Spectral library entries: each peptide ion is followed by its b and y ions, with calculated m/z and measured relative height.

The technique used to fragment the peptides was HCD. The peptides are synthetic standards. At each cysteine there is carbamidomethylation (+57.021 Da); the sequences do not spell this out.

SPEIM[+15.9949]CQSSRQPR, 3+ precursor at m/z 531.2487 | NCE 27
185.092 289 b2
314.135 237 b3
365.701 138 y6(2+)
427.219 74 b4
429.731 56 y7(2+)
509.746 370 y8(2+)
574.254 60 b5
583.264 623 y9(2+)
639.806 679 y10(2+)
704.327 999 y11(2+)
709.314 84 b12(2+)
752.853 80 y12(2+)

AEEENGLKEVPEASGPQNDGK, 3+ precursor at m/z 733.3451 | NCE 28
147.113 96 y1
201.087 213 b2
204.134 107 y2
319.161 43 y3
329.661 97 y6(2+)
330.130 80 b3
358.172 88 y7(2+)
401.688 48 y8(2+)
433.204 62 y4
500.733 66 b9(2+)
501.728 78 y10(2+)
550.254 881 y11(2+)
561.263 47 y5
599.789 72 y12(2+)
658.315 197 y6
715.337 411 y7
728.357 303 y14(2+)
743.321 83 b7
802.369 355 y8
870.432 86 y17(2+)
871.416 74 b8
873.406 303 y9
934.953 92 y18(2+)
999.474 148 y19(2+)
1000.458 443 b9
1002.449 212 y10
1099.501 999 y11
1099.527 999 b10
1325.622 64 b12

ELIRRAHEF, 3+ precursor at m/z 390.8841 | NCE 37
166.086 999 y1
243.134 120 b2
334.714 369 b5(2+)
370.232 214 b6(2+)
438.762 509 b7(2+)
464.759 107 y7(2+)
503.283 123 b8(2+)
521.301 135 y8(2+)
659.326 28 y5
668.420 35 b5
739.457 216 b6

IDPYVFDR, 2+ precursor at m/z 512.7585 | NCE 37
175.119 499 y1
229.118 144 b2
290.146 53 y2
326.171 6 b3
350.177 3 y5(2+)
398.703 184 y6(2+)
437.214 418 y3
536.283 999 y4
699.346 981 y5
796.399 774 y6
911.426 48 y7

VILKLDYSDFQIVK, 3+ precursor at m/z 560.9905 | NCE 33
147.113 450 y1
213.160 681 b2
246.181 448 y2
317.700 28 y5(2+)
326.244 60 b3
359.265 294 y3
454.339 21 b4
487.324 202 y4
524.290 20 b9(2+)
567.423 75 b5
634.392 650 y5
678.364 624 y11(2+)
682.450 332 b6
734.906 811 y12(2+)
749.419 642 y6
791.448 202 y13(2+)
836.451 699 y7
845.513 123 b7
999.515 413 y8
1047.572 171 b9
1114.542 685 y9
1227.626 999 y10
1322.699 54 b11
1355.721 79 y11

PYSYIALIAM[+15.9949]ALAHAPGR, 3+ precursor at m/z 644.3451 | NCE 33
175.119 118 y1
261.123 749 b2
329.193 999 y3
348.155 546 b3
400.230 559 y4
470.245 197 y9(2+)
505.764 235 y10(2+)
511.219 253 b4
537.289 740 y5
562.306 317 y11(2+)
608.326 717 y6
618.848 268 y12(2+)
654.366 712 y13(2+)
695.340 208 b6
710.908 410 y14(2+)
721.410 377 y7
792.440 596 y15(2+)
792.448 596 y8
808.424 368 b7
835.956 674 y16(2+)
917.488 339 y17(2+)
939.483 188 y9
1010.520 559 y10
1123.604 262 y11

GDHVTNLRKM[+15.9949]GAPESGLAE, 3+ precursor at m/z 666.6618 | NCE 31
148.060 701 y1
173.056 3 b2
219.098 999 y2
310.115 410 b3
332.182 32 y3
369.182 3 b7(2+)
389.203 9 y4
409.183 238 b4
447.233 16 b8(2+)
476.235 14 y5
510.231 76 b5
613.309 6 b11(2+)
624.274 30 b6
631.314 8 y12(2+)
648.828 106 b12(2+)
697.354 11 b13(2+)
702.330 23 y7
737.358 44 b7
761.875 78 b14(2+)
795.401 41 y15(2+)
805.391 61 b15(2+)
833.902 760 b16(2+)
844.935 94 y16(2+)
890.444 377 b17(2+)
893.459 24 b8
925.963 108 b18(2+)
1296.648 22 b12